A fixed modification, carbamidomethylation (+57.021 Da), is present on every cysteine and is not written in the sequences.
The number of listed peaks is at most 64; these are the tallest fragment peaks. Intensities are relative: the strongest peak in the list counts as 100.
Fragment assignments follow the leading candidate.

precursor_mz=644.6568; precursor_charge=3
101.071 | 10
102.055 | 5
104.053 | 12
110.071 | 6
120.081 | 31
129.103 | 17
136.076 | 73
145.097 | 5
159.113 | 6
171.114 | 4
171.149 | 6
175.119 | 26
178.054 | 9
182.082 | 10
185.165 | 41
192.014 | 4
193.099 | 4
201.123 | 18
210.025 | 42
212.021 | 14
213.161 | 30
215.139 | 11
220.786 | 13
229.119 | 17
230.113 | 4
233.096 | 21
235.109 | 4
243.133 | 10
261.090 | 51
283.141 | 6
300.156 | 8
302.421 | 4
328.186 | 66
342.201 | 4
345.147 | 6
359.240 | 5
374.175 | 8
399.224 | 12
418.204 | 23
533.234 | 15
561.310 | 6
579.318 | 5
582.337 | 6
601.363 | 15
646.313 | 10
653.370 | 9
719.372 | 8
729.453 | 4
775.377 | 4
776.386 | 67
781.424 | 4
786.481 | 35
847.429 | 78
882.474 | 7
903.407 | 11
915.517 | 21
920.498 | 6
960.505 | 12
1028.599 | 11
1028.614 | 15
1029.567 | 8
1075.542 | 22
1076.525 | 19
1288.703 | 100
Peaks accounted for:
- 175.119: y1+ +R
- 418.204: y4+ +GGE
- 533.234: y5+ +N[Deamidated]
- 646.313: y6+ +I
- 903.407: y8+ +QE
- 582.337: b5+
- 653.370: b6+ +A
- 781.424: b7+ +Q
- 882.474: b8+ +T
- 1029.567: b9+ +F
- 579.318: b10++ +Q
- 101.071: immonium Q
- 102.055: immonium E
- 120.081: immonium F
Plausible peptides: {"NRPTLAQTFQEIN[Deamidated]GGER": "90%"}
Modifications: deamidation on N13
Theoretical neutral mass: 1930.9497 Da
Matched intensity: 15%
Cleavages seen: 10 of 16
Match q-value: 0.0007
Precursor neutral mass: 1930.949 Da
Order taken from the database: N1-L5, G14-E16

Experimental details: Digestion: trypsin. The measurements were made on Orbitrap Fusion. These are deconvoluted peaks, so an ion of higher charge, the precursor included, can appear at its 1+ m/z.